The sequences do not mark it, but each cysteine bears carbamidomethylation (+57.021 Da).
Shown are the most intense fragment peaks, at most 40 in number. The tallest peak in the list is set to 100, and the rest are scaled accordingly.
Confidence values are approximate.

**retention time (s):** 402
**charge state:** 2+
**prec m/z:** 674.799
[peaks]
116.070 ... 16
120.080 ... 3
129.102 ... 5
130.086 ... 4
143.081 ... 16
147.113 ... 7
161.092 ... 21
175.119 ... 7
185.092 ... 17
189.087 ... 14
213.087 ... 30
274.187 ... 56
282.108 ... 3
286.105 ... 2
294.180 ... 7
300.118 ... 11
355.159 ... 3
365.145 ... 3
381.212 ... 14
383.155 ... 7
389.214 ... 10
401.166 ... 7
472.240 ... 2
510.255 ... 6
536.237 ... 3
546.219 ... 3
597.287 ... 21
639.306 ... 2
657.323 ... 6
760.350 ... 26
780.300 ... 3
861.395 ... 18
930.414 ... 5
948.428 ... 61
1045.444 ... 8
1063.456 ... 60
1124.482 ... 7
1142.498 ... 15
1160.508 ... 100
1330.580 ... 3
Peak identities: {"imm F": 120.080, "y1-H2O": 129.102, "y1-NH3": 130.086, "y1": 147.113, "a2": 161.092, "internal-PD-CO": 185.092, "b2": 189.087, "internal-PD": 213.087, "internal-PDS-H2O": 282.108, "y2": 294.180, "internal-PDS": 300.118, "y3": 381.212, "b4-H2O": 383.155, "b4": 401.166, "y4": 510.255, "y5": 597.287, "y6": 760.350, "y7": 861.395, "y8-H2O": 930.414, "y8": 948.428, "y9-H2O": 1045.444, "y9": 1063.456, "y10-H2O": 1142.498, "y10": 1160.508}
Candidate sequences:
1. STPDSTYSESFK, firm
Modifications: none
Elemental formula: C58H85N13O24
Calculated monoisotopic mass: 1347.5830 Da
Explained intensity: 77%
Cleavages seen: 10 of 11
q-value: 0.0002
Precursor neutral mass: 1347.583 Da

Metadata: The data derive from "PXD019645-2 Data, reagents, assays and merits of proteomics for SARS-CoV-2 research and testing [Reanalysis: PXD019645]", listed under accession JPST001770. Proteins were subjected to digestion with trypsin. The instrument used was Orbitrap Fusion Lumos.